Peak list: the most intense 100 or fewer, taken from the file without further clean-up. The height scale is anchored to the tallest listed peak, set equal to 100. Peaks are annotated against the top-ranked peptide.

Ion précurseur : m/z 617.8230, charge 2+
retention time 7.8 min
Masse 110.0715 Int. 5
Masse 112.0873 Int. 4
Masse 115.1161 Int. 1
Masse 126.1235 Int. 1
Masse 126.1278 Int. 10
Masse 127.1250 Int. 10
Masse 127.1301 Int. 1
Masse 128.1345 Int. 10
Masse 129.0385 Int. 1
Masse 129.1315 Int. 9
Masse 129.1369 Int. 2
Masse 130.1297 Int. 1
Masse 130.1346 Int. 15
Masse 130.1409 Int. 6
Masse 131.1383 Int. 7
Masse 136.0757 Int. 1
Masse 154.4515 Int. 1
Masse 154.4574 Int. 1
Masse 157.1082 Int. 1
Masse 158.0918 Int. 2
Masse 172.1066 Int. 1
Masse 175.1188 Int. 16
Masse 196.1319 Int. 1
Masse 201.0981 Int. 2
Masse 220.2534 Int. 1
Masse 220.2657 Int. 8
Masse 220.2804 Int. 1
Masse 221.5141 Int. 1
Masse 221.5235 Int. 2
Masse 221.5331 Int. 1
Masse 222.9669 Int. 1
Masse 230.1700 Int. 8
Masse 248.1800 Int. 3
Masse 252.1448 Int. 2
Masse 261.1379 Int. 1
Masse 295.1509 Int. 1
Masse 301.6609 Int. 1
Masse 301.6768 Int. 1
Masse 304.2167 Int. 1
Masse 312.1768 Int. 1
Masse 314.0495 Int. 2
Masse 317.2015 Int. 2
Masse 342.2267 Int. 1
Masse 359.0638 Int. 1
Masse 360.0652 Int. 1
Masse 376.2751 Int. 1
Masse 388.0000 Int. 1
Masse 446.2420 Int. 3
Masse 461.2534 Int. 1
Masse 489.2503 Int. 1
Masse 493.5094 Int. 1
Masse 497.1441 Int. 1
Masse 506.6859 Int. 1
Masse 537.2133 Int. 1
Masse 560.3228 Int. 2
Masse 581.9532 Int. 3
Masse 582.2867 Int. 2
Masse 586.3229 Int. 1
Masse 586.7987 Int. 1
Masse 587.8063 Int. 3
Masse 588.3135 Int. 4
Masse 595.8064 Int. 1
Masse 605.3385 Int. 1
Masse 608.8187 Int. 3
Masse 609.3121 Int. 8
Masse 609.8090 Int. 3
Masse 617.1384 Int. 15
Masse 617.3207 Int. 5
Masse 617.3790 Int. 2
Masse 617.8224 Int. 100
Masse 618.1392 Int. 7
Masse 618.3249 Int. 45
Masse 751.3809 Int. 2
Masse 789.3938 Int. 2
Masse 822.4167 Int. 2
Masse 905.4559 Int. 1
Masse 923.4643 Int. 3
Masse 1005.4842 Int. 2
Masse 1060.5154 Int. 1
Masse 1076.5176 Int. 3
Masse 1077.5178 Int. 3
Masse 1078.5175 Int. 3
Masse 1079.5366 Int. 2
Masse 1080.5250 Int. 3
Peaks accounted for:
  175.1188 y1+ +R
  312.1768 y2+ +H
  789.3938 y7+
  317.2015 b1+ +[TMT6plex]-S
  446.2420 b2+ +E
  588.3135 b4+ +AA
  751.3809 b5+ +Y
  822.4167 b6+ +A
  923.4643 b7+ +T
  1060.5154 b8+ +H
  157.1082 y1-H2O+
  158.0918 y1-NH3+
  295.1509 y2-NH3+
  905.4559 b7-H2O+
  560.3228 a4+
  608.8187 precursor-H2O++
  609.3121 precursor-NH3++
  617.8224 precursor++
  110.0715 immonium H
  112.0873 immonium R-NH3
  136.0757 immonium Y
  230.1700 tag ion
  126.1235 tag reporter
  126.1278 tag reporter
  127.1250 tag reporter
  127.1301 tag reporter
  128.1345 tag reporter
  129.1315 tag reporter
  129.1369 tag reporter
  130.1297 tag reporter
  130.1346 tag reporter
  130.1409 tag reporter
  131.1383 tag reporter
  609.8090 precursor-NH3++ 13C
  618.3249 precursor++ 13C
What it could be:
* [TMT6plex]-SEAAYATHR: 0.99
Modifications: a TMT 6/10/11-plex tag on the N-terminus
Chemical formula: C50[13C]4H84N15[15N]O17
Intensity explained: 73%
Cleavages seen: 7 of 8
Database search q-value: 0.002
Organism: Oceanidesulfovibrio marinus
Measured neutral mass: 1233.631 Da
Stretches of unproven order: none

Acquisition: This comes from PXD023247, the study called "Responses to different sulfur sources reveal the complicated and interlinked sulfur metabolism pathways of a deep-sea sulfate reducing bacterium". Material from Oceanidesulfovibrio marinus was analysed. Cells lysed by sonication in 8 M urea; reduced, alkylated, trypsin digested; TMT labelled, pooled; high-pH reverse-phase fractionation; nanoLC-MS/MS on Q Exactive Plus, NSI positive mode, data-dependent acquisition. Recorded for this sample: run type: fraction series; strain: CS1; material: cells. The digesting enzyme was trypsin. Instrument: Q Exactive Plus; fragmentation: HCD.